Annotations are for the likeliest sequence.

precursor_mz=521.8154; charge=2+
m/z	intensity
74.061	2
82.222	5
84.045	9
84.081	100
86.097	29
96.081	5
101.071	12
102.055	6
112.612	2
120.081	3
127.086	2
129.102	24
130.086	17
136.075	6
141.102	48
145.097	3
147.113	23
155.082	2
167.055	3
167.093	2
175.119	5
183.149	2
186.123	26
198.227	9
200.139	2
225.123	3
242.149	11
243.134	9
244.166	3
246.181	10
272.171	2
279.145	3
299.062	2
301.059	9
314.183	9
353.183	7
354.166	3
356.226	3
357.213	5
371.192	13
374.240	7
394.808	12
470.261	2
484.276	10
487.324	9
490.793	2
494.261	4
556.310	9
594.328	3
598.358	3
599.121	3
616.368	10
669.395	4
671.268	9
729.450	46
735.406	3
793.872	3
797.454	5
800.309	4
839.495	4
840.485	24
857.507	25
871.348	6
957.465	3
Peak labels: 84.045 imm E-18 | 84.081 imm K-17 | 86.097 imm L/I | 101.071 imm Q | 102.055 imm E | 129.102 y1-18 | 130.086 y1-17 | 147.113 y1 | 186.123 b1 | 225.123 internal LE-18 | 242.149 internal QL | 243.134 internal LE | 244.166 y4^2 | 246.181 y2 | 314.183 b2 | 353.183 internal QLE-18 | 356.226 y6-18^2 | 357.213 y3-17 | 371.192 internal QLE | 374.240 y3 | 470.261 internal EIQV | 484.276 internal QLEI | 487.324 y4 | 556.310 b4 | 598.358 y5-18 | 616.368 y5 | 669.395 b5 | 729.450 y6 | 797.454 b6 | 839.495 y7-18 | 840.485 y7-17 | 857.507 y7
ID: [Carbamidomethyl]-KQLEIQVK - 85%
Modified residues: carbamidomethylation on the N-terminus
Elemental formula: C46H83N13O14
Calculated mass: 1041.6182 Da
Mass error: -1.9 ppm
Matched intensity: 73%
Bond coverage: 7 of 7
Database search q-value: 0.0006

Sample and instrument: Taxonomy: Schistosoma mansoni. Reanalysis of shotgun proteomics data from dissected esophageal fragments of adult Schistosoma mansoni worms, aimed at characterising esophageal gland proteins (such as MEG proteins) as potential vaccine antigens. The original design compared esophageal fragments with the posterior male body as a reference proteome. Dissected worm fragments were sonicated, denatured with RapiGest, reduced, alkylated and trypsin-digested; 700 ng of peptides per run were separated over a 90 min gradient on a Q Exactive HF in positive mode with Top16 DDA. Cleaved with trypsin. Instrument = Q Exactive HF.